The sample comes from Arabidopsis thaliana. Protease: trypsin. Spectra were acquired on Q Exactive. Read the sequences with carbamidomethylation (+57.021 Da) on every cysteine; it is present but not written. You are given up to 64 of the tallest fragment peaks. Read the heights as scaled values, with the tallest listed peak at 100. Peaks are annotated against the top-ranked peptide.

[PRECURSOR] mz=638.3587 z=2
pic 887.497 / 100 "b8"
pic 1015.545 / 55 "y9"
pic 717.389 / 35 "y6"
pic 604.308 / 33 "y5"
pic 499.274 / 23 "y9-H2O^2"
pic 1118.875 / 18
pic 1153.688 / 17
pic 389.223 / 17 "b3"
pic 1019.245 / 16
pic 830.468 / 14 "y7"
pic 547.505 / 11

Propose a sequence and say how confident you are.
{"FLQGLLTNDVR": "99%"}

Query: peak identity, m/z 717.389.
The ion y6 gives the peak at m/z 717.389; it corresponds to the last 6 residues (LTNDVR), charge 1+.

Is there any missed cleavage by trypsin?
None present.

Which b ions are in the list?
b3 and b8.